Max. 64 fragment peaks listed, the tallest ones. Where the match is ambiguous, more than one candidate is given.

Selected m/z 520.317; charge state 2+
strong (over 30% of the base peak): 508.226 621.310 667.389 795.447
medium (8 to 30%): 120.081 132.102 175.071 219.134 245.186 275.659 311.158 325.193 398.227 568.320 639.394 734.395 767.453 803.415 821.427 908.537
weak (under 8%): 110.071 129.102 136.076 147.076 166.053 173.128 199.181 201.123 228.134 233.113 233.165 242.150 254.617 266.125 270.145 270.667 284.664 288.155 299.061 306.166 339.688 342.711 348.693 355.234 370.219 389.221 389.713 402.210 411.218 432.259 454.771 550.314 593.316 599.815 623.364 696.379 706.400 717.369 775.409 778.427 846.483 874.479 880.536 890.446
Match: VRNPTVQLL
ID confidence: 0.99
Mods: none
Calculated monoisotopic mass: 1038.6186 Da
Explained intensity: 51%
Bond coverage: 5 of 8
From protein: Exocyst complex component 3-like protein (EXOC3L1, Q86VI1)
Neutral mass: 1038.619 Da
What each peak is: 132.102 = y1, 173.128 = int. TV-CO, 201.123 = int. TV, 228.134 = int. VQ, 242.150 = int. QL, 245.186 = y2, 275.659 = b5-H2O++, 284.664 = b5++, 325.193 = b6-H2O++, 355.234 = y3-H2O, 370.219 = b3, 389.221 = b7-H2O++, 389.713 = b7-NH3++, 398.227 = b7++, 454.771 = b8++, 550.314 = b5-H2O, 568.320 = b5, 639.394 = a6, 667.389 = b6, 767.453 = a7, 778.427 = b7-NH3, 795.447 = b7, 880.536 = a8, 908.537 = b8
Likely co-fragmented peptide: HQNQLLSSL (2+, m/z 520.28): 219.134 = y2, 266.125 = b2, 306.166 = y3, 508.226 = b4, 621.310 = b5, 734.395 = b6, 821.427 = b7

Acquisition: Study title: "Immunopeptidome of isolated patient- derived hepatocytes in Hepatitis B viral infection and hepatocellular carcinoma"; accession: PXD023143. In terms of species, the sample is from Homo sapiens. Enzyme: none (no digestion step). The measurements used Orbitrap Fusion Lumos as the mass spectrometer and HCD for fragmentation.